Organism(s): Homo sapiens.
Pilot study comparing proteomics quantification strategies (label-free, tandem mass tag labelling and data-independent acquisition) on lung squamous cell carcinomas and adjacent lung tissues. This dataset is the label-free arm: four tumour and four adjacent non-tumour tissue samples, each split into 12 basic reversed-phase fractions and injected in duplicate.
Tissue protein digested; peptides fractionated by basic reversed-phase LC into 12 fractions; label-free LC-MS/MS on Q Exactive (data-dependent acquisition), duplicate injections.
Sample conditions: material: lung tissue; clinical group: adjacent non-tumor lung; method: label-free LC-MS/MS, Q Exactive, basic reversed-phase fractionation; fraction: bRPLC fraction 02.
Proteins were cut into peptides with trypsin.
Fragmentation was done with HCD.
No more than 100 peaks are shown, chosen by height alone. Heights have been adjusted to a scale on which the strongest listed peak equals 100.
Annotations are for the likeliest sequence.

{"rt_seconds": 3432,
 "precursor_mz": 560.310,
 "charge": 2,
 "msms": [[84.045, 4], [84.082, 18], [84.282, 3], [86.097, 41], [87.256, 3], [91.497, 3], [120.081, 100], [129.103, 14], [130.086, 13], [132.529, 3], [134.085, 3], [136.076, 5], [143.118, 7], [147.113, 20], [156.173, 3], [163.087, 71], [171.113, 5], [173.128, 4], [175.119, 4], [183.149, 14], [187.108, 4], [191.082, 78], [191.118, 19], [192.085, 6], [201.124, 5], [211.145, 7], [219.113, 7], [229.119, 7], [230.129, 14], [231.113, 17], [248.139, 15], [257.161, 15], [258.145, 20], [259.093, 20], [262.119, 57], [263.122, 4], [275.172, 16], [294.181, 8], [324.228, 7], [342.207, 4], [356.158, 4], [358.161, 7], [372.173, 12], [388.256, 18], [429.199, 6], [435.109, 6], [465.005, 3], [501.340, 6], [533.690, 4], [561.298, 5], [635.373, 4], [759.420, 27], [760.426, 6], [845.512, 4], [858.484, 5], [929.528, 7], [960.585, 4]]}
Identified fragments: 84.045 [E-H2O immonium], 84.082 [K-NH3 immonium], 86.097 [L/I immonium], 120.081 [F immonium], 129.103 [y1-H2O], 130.086 [y1-NH3], 143.118 [internal-AV-CO], 147.113 [y1], 163.087 [a1], 171.113 [internal-AV], 191.082 [b1], 192.085 [b1 M+1], 201.124 [internal-VE-CO], 229.119 [internal-VE], 257.161 [y2-H2O], 258.145 [y2-NH3], 259.093 [internal-EE], 262.119 [b2], 263.122 [b2 M+1], 275.172 [y2], 358.161 [internal-VEE], 388.256 [y3], 429.199 [internal-AVEE], 501.340 [y4], 759.420 [y6], 760.426 [y6 M+1], 858.484 [y7], 929.528 [y8]
Likeliest peptide: [Carbamyl]-FAVEEIIQK, probability 90%
Calculated monoisotopic mass: 1118.5972 Da | Matched intensity: 76% | Bonds covered: 7 of 8 | Protein match: Latexin (LXN, Q9BS40) | Residues: 56-64 | Taxon: Homo sapiens | Neutral mass: 1118.605 Da | Stretches of unproven order: none